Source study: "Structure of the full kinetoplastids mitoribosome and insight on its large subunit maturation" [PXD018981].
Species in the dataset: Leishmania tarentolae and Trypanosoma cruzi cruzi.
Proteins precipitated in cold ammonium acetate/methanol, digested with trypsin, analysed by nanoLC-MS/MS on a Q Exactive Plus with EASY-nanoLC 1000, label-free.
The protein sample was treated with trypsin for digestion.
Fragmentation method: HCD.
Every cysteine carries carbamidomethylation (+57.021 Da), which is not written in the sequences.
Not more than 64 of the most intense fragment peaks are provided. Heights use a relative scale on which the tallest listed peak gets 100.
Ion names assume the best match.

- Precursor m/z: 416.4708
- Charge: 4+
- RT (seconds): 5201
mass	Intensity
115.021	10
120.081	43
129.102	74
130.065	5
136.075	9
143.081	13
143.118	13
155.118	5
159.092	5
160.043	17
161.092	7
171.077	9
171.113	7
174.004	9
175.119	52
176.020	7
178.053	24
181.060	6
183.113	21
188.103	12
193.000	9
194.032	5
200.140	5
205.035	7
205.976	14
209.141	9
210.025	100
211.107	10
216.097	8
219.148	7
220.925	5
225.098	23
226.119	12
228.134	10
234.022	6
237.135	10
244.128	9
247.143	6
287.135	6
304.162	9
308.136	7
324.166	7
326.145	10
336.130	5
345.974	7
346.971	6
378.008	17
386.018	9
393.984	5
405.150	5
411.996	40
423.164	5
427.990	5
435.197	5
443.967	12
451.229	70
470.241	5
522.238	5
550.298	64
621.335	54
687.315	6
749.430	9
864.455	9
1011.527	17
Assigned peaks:
  120.08 imm F
  175.12 y1
  200.14 a2
  211.11 b2-NH3
  226.12 y3²⁺
  228.13 b2
  287.14 y2-NH3
  304.16 y2
  308.14 int(TSH-H2O)
  324.17 int(SHV)
  326.15 int(TSH)
  451.23 y3
  550.30 y4
  621.34 y5
  749.43 y6
  864.46 y7
  1011.53 y8
Best candidate: LNTSHVFDKAVFER
Certainty: very high, 99%
PTMs: none | Calculated monoisotopic mass: 1661.8526 Da | From protein: Uncharacterized protein (LtaPh_2706400, A0A640KK59) | Location: 204-217 | Organism: Leishmania tarentolae | Order not shown by the fragments: L1-N2, T3-V6